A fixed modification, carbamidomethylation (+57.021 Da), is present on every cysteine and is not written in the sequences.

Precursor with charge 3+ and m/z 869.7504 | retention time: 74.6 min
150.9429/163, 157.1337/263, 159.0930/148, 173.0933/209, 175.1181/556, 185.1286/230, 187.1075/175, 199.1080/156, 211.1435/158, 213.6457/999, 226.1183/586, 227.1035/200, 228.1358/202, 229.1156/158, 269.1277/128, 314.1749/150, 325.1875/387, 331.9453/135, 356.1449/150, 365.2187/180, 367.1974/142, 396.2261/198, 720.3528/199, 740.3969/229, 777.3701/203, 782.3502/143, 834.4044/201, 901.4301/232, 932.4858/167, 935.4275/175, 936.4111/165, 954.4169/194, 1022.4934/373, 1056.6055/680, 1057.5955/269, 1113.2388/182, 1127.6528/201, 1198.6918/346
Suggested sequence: ATGPDDFHLAYAAALASTGGPEEFAK
Certainty: 0.90
Elemental formula: C117H171N29O39; Cleavages seen: 7 of 25; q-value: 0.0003; From protein: ESX-3 secretion system protein EccA3 (eccA3, P9WPI3); Species: Mycobacterium tuberculosis
Annotated peaks:
y10 1022.4934
b2 173.0933
y7 777.3701
y8 834.4044
y6 720.3528
b9 954.4169
y3 365.2187
b20-H2O^2+ 935.4275
b9-H2O 936.4111

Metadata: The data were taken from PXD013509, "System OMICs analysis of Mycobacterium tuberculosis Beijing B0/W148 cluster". Sample origin: Mycobacterium tuberculosis. Sample details: material: cells; medium: Middlebrook 7H9 with OADC; extract: whole-cell lysate, in-gel trypsin digest. The sample was digested using trypsin. Acquisition was done on Q Exactive.